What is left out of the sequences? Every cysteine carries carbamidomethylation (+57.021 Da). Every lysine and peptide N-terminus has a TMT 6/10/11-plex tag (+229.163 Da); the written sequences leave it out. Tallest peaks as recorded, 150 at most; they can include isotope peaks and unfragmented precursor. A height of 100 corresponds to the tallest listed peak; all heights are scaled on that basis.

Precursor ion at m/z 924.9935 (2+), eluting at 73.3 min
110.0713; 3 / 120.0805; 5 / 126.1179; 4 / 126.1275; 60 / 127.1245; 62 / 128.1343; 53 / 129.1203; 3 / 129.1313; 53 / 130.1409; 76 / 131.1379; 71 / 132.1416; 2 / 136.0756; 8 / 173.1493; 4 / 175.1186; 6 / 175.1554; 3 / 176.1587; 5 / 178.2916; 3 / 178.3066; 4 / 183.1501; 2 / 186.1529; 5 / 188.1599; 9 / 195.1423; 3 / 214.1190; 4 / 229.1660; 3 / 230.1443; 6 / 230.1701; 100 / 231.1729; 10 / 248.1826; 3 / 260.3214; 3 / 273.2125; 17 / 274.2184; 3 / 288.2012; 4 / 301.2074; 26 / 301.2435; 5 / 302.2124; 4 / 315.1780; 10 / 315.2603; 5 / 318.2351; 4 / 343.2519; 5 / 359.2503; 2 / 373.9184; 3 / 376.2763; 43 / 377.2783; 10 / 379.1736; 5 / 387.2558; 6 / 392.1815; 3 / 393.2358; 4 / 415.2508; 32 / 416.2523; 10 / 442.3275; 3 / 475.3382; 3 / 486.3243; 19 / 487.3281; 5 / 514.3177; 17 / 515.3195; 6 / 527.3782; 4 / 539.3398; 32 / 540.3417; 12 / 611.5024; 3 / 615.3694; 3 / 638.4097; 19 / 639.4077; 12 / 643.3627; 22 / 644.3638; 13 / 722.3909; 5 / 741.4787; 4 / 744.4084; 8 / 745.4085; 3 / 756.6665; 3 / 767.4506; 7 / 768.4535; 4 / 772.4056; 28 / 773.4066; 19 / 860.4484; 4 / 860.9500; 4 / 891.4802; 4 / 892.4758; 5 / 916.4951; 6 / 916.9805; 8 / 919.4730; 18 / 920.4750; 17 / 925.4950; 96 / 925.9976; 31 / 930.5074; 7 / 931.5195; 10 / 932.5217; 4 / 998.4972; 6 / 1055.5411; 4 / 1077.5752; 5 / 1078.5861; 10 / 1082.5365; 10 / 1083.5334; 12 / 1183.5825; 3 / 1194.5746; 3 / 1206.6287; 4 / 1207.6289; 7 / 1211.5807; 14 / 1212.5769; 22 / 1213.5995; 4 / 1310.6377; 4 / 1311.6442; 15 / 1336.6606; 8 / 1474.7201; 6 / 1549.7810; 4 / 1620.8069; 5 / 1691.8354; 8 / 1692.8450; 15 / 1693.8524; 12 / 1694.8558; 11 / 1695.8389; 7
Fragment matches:
mz,ion
376.2763,y1 +K
539.3398,y2 +Y
638.4097,y3 +V
767.4506,y4 +E
930.5074,y5 +Y
1077.5752,y6 +F
1206.6287,y7 +E
301.2074,b1 +A
415.2508,b2 +N
514.3177,b3 +V
643.3627,b4 +E
772.4056,b5 +E
919.4730,b6 +F
1082.5365,b7 +Y
1211.5807,b8 +E
1310.6377,b9 +V
359.2503,y1-17
273.2125,a1
387.2558,a2
486.3243,a3
615.3694,a4
744.4084,a5
891.4802,a6
1183.5825,a8
214.1190,int. NV
392.1815,int. YEV
120.0805,imm F
136.0756,imm Y
230.1701,whole tag
126.1179,tag reporter
126.1275,tag reporter
127.1245,tag reporter
128.1343,tag reporter
129.1313,tag reporter
130.1409,tag reporter
131.1379,tag reporter
132.1416,tag reporter isotope
231.1729,whole tag isotope
274.2184,a1 isotope
302.2124,b1 isotope
377.2783,y1 isotope
416.2523,b2 isotope
487.3281,a3 isotope
515.3195,b3 isotope
540.3417,y2 isotope
639.4077,y3 isotope
644.3638,b4 isotope
745.4085,a5 isotope
768.4535,y4 isotope
773.4066,b5 isotope
892.4758,a6 isotope
920.4750,b6 isotope
1083.5334,b7 isotope
Proposed peptide: ANVEEFYEVYK (99%)
Modifications: only the fixed ones
Formula: C81[13C]8H131N15[15N]2O25
Theoretical neutral mass: 1847.9711 Da
Protein: Nucleoside diphosphate kinase homolog 7 (Nme7, Q9QXL8)
Residues: 298-308
Species: Mus musculus
Order not fixed by the main ion series: none

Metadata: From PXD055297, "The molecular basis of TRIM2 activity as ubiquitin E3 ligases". The study covers Homo sapiens and Mus musculus. The sample: method: TMT isobaric labelling, high pH reversed-phase fractionation, nanoLC-MS/MS DDA; fraction: fraction 11. Peptides were produced with trypsin as the protease. Tandem mass spectra were obtained by HCD.